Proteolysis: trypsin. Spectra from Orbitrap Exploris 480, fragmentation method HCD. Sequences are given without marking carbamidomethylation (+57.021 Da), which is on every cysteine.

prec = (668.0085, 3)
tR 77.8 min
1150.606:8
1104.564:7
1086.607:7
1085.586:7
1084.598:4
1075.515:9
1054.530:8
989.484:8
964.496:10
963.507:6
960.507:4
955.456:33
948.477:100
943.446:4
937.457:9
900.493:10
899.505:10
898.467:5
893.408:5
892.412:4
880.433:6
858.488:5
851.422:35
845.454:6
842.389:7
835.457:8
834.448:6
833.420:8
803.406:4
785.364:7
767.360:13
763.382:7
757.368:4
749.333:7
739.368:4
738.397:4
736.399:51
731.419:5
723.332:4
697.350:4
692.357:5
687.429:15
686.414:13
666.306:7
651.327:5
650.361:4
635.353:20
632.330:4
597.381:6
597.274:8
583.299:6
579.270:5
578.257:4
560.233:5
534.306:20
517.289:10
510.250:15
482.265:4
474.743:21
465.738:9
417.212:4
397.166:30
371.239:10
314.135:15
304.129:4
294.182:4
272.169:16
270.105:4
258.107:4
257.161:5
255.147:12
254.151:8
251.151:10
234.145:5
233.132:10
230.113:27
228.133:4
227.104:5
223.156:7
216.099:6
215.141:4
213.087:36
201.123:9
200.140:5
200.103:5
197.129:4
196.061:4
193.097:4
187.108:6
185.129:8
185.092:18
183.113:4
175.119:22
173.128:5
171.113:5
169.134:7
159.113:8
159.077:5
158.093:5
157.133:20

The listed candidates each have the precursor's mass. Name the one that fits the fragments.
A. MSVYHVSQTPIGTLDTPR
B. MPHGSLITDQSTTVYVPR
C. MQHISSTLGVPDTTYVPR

MQHISSTLGVPDTTYVPR, option C. Series b and y, matched ions: 2 for A, 6 for B and 16 for C.

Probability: 99%
What each peak is:
* 948.48 = y8
* 736.40 = y6
* 213.09 = int(PD)
* 851.42 = y7
* 955.46 = b9
* 397.17 = b3
* 175.12 = y1
* 474.74 = y8 2+
* 534.31 = y4
* 635.35 = y5
* 185.09 = int(PD-CO)
* 272.17 = y2
* 314.14 = int(PDT)
* 510.25 = b4
* 767.36 = b7-H2O
* 255.15 = y2-NH3
* 371.24 = y3
* 251.15 = int(HI)
* 201.12 = int(IS)
* 465.74 = y8-H2O 2+
* 937.46 = b9-H2O
* 254.15 = int(GVP)
* 1054.53 = b10
* 597.27 = b5
* 833.42 = y7-H2O
* 169.13 = int(VP-CO)
* 223.16 = int(HI-CO)
* 666.31 = b6-H2O
* 1104.56 = y10
* 785.36 = b7
* 880.43 = b8-H2O
* 158.09 = y1-NH3
* 579.27 = b5-H2O
* 173.13 = int(IS-CO)
* 171.11 = int(LG)
* 757.37 = a7
* 417.21 = y7-H2O 2+
* 215.14 = int(TL)
* 197.13 = int(VP)
* 183.11 = int(IS-H2O)